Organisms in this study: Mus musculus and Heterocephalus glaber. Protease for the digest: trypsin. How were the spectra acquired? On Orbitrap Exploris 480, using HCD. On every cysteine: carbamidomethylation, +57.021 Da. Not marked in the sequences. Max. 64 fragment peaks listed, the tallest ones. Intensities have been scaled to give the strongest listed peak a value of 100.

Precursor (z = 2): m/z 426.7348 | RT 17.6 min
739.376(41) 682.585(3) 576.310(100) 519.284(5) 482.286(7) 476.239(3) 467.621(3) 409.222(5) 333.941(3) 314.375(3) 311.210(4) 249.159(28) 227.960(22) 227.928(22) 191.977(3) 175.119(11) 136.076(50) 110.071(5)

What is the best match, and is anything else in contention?
LYGGSTVR
Reliability: 98%

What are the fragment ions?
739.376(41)[y7] 682.585(3)[?] 576.310(100)[y6] 519.284(5)[y5] 482.286(7)[?] 476.239(3)[?] 467.621(3)[?] 409.222(5)[?] 333.941(3)[?] 314.375(3)[?] 311.210(4)[?] 249.159(28)[a2] 227.960(22)[?] 227.928(22)[?] 191.977(3)[?] 175.119(11)[y1] 136.076(50)[Imm-Y] 110.071(5)[?]

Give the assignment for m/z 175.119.
The signal at m/z 175.119 corresponds to y1, namely the last residue (R), charge 1+.